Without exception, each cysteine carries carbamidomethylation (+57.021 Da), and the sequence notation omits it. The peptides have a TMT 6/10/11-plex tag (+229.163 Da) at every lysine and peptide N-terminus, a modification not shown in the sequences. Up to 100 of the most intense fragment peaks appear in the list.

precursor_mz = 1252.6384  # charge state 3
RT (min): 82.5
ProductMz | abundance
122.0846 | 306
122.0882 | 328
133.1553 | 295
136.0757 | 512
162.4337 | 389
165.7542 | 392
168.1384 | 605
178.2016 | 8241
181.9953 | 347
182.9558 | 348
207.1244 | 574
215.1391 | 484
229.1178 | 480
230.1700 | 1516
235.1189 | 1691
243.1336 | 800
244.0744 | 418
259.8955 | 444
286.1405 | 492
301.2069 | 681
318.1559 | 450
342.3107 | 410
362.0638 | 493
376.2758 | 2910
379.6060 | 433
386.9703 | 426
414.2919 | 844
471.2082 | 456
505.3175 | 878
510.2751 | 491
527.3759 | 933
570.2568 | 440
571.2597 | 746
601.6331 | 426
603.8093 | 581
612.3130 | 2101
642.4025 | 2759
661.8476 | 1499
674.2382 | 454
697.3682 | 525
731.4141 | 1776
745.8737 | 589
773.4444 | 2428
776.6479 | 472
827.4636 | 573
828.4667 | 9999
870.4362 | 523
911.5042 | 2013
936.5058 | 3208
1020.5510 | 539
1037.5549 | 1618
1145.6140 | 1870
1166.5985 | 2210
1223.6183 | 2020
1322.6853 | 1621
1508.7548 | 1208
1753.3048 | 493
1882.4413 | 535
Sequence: AIIDMYTEGVADLEIMILYYPHM[+15.9949]PPEEK
Confidence: 55%
Next best: AIIDMYTEGVADLEIM[+15.9949]ILYYPHMPPEEK, probability 40%
Same sequence; the site is what is uncertain.
From protein: Glutathione S-transferase A3 (Gsta3, P30115); Residues: 90-117; Species: Mus musculus; Neutral mass: 3754.893 Da
Peak labels, assuming the first: imm(Y) at 136.0757 | int PH-CO at 207.1244 | int LE-CO at 215.1391 | int ID at 229.1178 | intact tag at 230.1700 | int PH at 235.1189 | int LE at 243.1336 | int EGV at 286.1405 | b1+ at 301.2069 | y1+ at 376.2758 | b2+ at 414.2919 | y2+ at 505.3175 | b3+ at 527.3759 | b4+ at 642.4025 | y4+ at 731.4141 | b5+ at 773.4444 | y5+ at 828.4667 | y6-CH4SO+ at 911.5042 | b6+ at 936.5058 | b7+ at 1037.5549 | y8-CH4SO+ at 1145.6140 | b8+ at 1166.5985 | b9+ at 1223.6183 | b10+ at 1322.6853 | b12+ at 1508.7548

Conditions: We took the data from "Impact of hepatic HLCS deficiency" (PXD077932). organism=Mus musculus. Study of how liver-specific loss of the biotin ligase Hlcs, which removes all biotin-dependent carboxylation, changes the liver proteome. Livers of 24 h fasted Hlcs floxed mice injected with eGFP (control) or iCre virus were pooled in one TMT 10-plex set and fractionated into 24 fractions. Conditions of this sample: run type: fraction series; material: liver; genotype: Hlcs floxed; time: 24 h fasted; tmt mix: eGFP-injected control and iCre-injected Hlcs liver knockout; fraction: 8. Cleaved with trypsin. Fragmentation by HCD; spectra measured on Orbitrap Fusion Lumos.